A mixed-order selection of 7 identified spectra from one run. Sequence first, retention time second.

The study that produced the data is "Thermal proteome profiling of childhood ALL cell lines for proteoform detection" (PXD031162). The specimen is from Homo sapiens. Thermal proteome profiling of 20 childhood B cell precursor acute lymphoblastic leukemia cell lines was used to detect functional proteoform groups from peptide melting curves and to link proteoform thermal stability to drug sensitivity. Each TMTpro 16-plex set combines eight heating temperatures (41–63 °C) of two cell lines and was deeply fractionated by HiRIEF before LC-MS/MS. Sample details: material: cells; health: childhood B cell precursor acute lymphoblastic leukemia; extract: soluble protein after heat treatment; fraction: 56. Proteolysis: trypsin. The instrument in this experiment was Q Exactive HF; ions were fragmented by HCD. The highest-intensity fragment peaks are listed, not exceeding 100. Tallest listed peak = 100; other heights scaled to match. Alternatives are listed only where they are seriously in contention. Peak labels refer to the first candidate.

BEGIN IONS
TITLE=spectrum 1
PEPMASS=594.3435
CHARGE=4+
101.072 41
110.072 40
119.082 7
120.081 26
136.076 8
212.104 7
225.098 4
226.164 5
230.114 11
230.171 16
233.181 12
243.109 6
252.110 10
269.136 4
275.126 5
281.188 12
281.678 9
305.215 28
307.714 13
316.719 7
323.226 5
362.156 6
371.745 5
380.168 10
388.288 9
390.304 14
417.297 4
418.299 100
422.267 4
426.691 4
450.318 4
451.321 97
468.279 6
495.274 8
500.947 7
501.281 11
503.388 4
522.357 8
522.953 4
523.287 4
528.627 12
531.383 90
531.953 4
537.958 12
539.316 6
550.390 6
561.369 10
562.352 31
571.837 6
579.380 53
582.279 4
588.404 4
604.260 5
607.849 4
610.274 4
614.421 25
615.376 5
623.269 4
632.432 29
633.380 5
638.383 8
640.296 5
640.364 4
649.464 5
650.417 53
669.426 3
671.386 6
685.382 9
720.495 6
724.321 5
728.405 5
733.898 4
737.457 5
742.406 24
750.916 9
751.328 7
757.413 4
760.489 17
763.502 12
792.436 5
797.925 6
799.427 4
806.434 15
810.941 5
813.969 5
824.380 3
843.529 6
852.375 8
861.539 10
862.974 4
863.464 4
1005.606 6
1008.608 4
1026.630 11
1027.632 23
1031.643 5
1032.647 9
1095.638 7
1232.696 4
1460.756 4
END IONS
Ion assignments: y1 451.321; y1 2+ 226.164; y2 579.380; y3 650.417; y4 763.502; y6 1005.606; y7 2+ 571.837; y8 2+ 640.364; y10 2+ 757.413; b1 418.299; b2 531.383; b3 632.432; b4 760.489; b5 861.539; b6 1008.608; b7 1095.638; b8 1232.696; b9 2+ 685.382; b10 2+ 742.406; b10 3+ 495.274; b11 2+ 806.434; b11 3+ 537.958; b12 2+ 862.974; y2-H2O 561.369; y2-NH3 562.352; y2-NH3 2+ 281.678; y11-NH3 2+ 799.427; b3-H2O 614.421; b5-H2O 843.529; b8-H2O 2+ 607.849; b10-NH3 2+ 733.898; b11-NH3 2+ 797.925; a1 390.304; a2 503.388; int. TQ-H2O 212.104; int. SH 225.098; int. TQ 230.114; int. NQ 243.109; int. HN 252.110; int. HH 275.126; int. SHH 362.156; int. HNQ 380.168; immonium Q 101.072; immonium H 110.072; immonium F 120.081; tag ion 305.215
Proposed sequence: (+304.21)-LITQTFSHHNQLAQK(+304.21)
Chance of being right: 99%
RT (min): 33.6

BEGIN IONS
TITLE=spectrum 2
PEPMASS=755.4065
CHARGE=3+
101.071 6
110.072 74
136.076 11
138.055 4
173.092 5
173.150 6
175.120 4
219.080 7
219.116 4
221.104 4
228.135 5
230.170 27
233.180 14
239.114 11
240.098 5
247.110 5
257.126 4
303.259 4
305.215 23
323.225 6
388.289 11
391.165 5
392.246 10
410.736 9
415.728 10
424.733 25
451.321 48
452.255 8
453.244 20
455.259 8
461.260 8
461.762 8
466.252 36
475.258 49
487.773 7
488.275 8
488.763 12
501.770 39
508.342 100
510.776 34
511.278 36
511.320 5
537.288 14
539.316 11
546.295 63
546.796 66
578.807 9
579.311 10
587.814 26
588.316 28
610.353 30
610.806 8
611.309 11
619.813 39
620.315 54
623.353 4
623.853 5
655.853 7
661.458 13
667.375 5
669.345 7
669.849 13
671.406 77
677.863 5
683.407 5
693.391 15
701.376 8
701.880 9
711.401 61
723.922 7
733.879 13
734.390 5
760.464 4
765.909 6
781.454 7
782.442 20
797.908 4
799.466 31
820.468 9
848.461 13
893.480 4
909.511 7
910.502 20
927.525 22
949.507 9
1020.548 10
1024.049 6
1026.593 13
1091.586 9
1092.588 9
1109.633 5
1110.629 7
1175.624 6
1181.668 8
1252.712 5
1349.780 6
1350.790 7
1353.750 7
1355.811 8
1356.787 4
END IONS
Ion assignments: y1 451.321; y2 508.342; y3 671.406; y4 799.466; y5 927.525; y6 1026.593; b1 392.246; b2 539.316; b3 610.353; b4 711.401; b5 848.461; b5 2+ 424.733; b6 949.507; b6 2+ 475.258; b7 1020.548; b7 2+ 510.776; b8 1091.586; b8 2+ 546.295; b9 2+ 619.813; b10 2+ 669.345; y4-H2O 781.454; y4-NH3 782.442; y5-NH3 910.502; y7-CH4SO 1109.633; y7-NH3 2+ 578.807; b4-H2O 693.391; b5-H2O 2+ 415.728; b6-H2O 2+ 466.252; b7-H2O 2+ 501.770; b8-H2O 2+ 537.288; b9-H2O 2+ 610.806; a2 511.320; a4 683.407; a5 820.468; int. AT 173.092; int. AM(+15.99) 219.080; int. M(+15.99)V-CO 219.116; int. TH-H2O 221.104; int. VQ 228.135; int. TH 239.114; int. M(+15.99)V 247.110; int. QQ 257.126; int. TAAM(+15.99) 391.165; immonium Q 101.071; immonium H 110.072; immonium Y 136.076; tag ion 305.215; b7 2+ isotope 511.278; b8 2+ isotope 546.796; y7-NH3 2+ isotope 579.311; b9-H2O 2+ isotope 611.309; b9 2+ isotope 620.315; b8 isotope 1092.588; y7-CH4SO isotope 1110.629
Proposed sequence: (+304.21)-SFATHTAAM(+15.99)VQQYGK(+304.21)
Chance of being right: 99%
RT (min): 32.0

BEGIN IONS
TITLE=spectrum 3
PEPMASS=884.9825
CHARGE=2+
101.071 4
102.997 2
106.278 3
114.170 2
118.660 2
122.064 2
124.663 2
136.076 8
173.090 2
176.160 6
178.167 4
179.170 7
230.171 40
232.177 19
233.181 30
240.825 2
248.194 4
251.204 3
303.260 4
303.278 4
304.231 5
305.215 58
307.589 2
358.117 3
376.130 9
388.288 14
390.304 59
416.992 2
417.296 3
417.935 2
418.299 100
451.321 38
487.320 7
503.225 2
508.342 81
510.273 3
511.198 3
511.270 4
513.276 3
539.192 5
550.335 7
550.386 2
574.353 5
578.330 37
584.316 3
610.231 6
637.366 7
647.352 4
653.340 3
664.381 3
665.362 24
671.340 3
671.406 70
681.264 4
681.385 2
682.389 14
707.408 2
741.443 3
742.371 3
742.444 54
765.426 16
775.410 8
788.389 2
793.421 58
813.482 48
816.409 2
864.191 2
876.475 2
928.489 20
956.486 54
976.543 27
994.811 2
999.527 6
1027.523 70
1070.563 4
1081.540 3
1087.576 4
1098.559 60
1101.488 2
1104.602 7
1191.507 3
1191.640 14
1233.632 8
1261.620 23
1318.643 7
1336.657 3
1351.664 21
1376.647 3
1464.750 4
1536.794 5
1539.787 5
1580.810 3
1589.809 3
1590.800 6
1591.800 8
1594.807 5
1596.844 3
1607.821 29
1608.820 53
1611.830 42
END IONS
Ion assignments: y1 451.321; y2 508.342; y3 671.406; y4 742.444; y5 813.482; y6 976.543; y7 1104.602; y8 1191.640; y9 1351.664; b1 418.299; b2 578.330; b3 665.362; b4 793.421; b5 956.486; b6 1027.523; b7 1098.559; b8 1261.620; b9 1318.643; y7-NH3 1087.576; b3-H2O 647.352; b4-H2O 775.410; b7-NH3 1081.540; a1 390.304; a2 550.335; a3 637.366; a4 765.426; a5 928.489; a6 999.527; a7 1070.563; a8 1233.632; p-NH3 2+ 876.475; int. C(+57.02)SQ-H2O 358.117; int. C(+57.02)SQ 376.130; int. C(+57.02)SQY 539.192; immonium Q 101.071; immonium Y 136.076; tag ion 305.215
Proposed sequence: (+304.21)-IC(+57.02)SQYAAYGK(+304.21)
Chance of being right: 99%
RT (min): 35.1

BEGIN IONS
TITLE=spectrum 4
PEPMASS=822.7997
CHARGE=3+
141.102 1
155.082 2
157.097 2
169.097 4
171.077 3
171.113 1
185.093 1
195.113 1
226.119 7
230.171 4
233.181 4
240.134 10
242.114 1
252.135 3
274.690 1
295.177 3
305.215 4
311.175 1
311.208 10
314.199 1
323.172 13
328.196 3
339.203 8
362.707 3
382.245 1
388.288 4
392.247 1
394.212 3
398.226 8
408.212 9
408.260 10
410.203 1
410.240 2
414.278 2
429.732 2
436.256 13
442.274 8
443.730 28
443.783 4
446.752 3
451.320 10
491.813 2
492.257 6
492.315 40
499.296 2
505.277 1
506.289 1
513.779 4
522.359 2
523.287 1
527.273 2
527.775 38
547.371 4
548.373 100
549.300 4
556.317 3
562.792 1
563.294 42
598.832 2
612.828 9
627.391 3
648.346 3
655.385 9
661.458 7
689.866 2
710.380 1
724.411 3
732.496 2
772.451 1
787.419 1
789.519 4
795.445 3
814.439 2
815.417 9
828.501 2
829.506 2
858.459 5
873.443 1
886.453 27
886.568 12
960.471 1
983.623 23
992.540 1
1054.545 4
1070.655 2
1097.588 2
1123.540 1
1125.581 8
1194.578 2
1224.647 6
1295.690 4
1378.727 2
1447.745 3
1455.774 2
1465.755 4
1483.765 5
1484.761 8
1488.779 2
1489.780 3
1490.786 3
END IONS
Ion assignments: y1 451.320; y2 548.373; y2 2+ 274.690; y3 661.458; y4 732.496; y5 789.519; y6 886.568; y6 2+ 443.783; y7 983.623; y7 2+ 492.315; y8 1070.655; b1 442.274; b2 499.296; b3 556.317; b4 655.385; b4 2+ 328.196; b5 815.417; b5 2+ 408.212; b6 886.453; b6 2+ 443.730; b7 2+ 492.257; b8 1054.545; b8 2+ 527.775; b9 1125.581; b9 2+ 563.294; b10 1224.647; b10 2+ 612.828; b11 1295.690; b11 2+ 648.346; b13 1483.765; b12-H2O 1378.727; b12-H2O 2+ 689.866; b13-H2O 1465.755; a1 414.278; a4 627.391; a5 787.419; a6 858.459; a9 1097.588; a13 1455.774; int. AP-CO 141.102; int. PG 155.082; int. GV 157.097; int. AP 169.097; int. AV 171.113; int. SP 185.093; int. PP 195.113; int. PGA 226.119; int. APA 240.134; int. PPG 252.135; int. PPGA 323.172; int. PAAV 339.203; int. PAAVA 410.240; int. PPGAI 436.256; tag ion 305.215; b13 isotope 1484.761
Proposed sequence: (+304.21)-HGGVC(+57.02)APAAVATSPPGAIPK(+304.21)
Chance of being right: 99%
RT (min): 34.8

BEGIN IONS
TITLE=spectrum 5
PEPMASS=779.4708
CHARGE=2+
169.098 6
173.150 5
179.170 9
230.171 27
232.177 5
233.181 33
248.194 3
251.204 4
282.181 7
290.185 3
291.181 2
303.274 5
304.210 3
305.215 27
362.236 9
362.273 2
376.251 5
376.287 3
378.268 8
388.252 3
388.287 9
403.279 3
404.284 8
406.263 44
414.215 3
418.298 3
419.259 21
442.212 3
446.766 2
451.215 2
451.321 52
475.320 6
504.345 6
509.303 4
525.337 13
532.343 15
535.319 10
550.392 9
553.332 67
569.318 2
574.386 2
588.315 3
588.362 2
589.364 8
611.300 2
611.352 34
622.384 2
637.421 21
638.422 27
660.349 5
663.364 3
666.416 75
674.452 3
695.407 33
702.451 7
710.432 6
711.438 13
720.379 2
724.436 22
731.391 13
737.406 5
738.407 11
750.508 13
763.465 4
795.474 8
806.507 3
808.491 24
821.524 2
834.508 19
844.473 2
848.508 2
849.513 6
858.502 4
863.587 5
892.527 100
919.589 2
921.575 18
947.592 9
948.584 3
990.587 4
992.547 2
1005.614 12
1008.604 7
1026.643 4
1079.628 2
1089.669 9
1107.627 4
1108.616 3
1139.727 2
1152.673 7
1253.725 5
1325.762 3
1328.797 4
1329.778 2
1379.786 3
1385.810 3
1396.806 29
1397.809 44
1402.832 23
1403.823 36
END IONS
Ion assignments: y1 451.321; y2 611.352; y3 724.436; y4 795.474; y5 892.527; y5 2+ 446.766; y6 1005.614; y7 1152.673; b1 406.263; b2 553.332; b3 666.416; b4 763.465; b5 834.508; b6 947.592; b7 1107.627; b2-H2O 535.319; a1 378.268; a2 525.337; a3 638.422; a5 806.507; a7 1079.628; int. PA 169.098; int. LPA 282.181; int. PALC(+57.02) 442.212; tag ion 305.215
Proposed sequence: (+304.21)-TFLPALC(+57.02)K(+304.21)
Chance of being right: 99%
RT (min): 48.2

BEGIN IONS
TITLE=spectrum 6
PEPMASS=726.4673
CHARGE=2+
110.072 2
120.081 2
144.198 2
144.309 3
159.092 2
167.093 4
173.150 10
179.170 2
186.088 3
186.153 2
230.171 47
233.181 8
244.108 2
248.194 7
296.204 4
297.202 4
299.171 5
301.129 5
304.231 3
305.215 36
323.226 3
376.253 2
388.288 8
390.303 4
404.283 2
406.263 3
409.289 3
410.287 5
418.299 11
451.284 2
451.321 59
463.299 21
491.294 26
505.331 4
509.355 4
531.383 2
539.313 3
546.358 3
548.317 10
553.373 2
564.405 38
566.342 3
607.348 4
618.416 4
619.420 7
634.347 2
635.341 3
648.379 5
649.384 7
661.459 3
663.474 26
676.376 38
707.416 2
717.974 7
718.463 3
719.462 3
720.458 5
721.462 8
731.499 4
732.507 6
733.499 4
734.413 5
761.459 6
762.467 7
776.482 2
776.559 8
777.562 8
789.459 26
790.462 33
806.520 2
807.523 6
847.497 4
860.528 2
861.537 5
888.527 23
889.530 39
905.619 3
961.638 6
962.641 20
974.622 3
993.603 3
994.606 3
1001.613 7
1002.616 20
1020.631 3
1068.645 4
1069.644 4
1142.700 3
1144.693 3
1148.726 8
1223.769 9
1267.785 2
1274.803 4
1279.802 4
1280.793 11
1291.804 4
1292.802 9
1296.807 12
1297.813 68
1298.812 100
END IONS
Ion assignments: y1 451.321; y2 564.405; y3 663.474; y4 776.559; y6 961.638; b1 491.294; b2 548.317; b3 676.376; b4 789.459; b5 888.527; b6 1001.613; a1 463.299; a3 648.379; a5 860.528; int. GQI 299.171; immonium W 159.092; tag ion 305.215
Proposed sequence: (+304.21)-WGQIVLK(+304.21)
Chance of being right: 99%
RT (min): 47.4

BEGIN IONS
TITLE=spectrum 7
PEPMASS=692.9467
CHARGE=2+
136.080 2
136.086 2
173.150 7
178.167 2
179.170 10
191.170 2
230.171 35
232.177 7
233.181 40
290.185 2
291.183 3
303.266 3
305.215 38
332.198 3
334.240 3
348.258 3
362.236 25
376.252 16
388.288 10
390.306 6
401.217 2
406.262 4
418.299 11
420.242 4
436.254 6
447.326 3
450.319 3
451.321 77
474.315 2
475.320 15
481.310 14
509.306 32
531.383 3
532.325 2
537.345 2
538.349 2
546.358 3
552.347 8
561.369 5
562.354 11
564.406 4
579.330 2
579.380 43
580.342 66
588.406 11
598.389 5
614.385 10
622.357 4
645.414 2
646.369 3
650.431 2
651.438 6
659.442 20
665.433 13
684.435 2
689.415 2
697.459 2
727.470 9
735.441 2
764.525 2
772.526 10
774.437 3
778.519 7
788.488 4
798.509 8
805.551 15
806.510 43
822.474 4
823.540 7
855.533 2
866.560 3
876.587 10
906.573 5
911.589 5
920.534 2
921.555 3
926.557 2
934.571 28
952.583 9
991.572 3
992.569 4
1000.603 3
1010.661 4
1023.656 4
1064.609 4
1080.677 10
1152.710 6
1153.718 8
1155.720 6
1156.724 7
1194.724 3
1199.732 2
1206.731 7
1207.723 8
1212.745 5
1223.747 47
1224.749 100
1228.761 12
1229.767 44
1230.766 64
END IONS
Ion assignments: y1 451.321; y2 579.380; y4 805.551; y5 876.587; y6 1023.656; b1 362.236; b2 509.306; b3 580.342; b5 806.510; b6 934.571; y2-H2O 561.369; y2-NH3 562.354; a1 334.240; a2 481.310; a3 552.347; a5 778.519; a6 906.573; p-NH3 2+ 684.435; int. FAL 332.198; tag ion 305.215
Proposed sequence: (+304.21)-GFALLQK(+304.21)
Chance of being right: 85%
RT (min): 45.1